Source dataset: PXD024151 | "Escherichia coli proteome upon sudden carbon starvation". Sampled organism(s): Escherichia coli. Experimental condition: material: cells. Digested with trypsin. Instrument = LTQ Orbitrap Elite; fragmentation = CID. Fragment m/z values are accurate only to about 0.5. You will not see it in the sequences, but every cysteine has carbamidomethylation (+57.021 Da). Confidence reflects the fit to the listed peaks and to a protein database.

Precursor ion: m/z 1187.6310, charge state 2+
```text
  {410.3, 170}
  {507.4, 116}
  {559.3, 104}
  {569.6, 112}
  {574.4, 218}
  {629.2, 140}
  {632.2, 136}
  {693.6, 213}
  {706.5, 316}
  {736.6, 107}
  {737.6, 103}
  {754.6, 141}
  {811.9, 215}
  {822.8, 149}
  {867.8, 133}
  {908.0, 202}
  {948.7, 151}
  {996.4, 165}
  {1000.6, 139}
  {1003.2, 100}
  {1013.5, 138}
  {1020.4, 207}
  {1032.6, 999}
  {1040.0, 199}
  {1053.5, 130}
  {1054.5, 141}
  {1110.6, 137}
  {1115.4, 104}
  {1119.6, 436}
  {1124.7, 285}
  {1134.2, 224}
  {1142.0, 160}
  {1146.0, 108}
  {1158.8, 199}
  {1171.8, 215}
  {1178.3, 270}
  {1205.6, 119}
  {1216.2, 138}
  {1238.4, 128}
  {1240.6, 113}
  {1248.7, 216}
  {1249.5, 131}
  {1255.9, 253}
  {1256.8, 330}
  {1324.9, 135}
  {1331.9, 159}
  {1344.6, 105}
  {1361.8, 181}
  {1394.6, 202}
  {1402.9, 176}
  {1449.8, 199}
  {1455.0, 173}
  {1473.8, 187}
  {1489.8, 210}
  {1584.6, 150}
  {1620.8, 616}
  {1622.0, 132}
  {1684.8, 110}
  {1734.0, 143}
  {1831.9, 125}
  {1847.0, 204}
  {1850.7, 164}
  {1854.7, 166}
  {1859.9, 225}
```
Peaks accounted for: 507.4 = y5; 1032.6 = y10; 1119.6 = y11; 1248.7 = y12; 1361.8 = y13; 1489.8 = y14; 1620.8 = y15; 1734.0 = y16; 867.8 = y16++; 1847.0 = y17; 1003.2 = y19++; 754.6 = b8; 1013.5 = b10; 736.6 = y14-H2O++ or b8-H2O
Call: IANASALLMQLESPLESVM[Oxidation]AAAK
P(correct): 99%
Chemical formula: C102H176N26O34S2 | Mass error: +8.0 ppm | Explained intensity: 30% | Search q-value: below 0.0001 | Protein: Ribokinase (rbsK, P0A9J7) | Location: 132-154 | Stretches of unproven order: I1-A4, S5-A6, P14-V18, M19-K23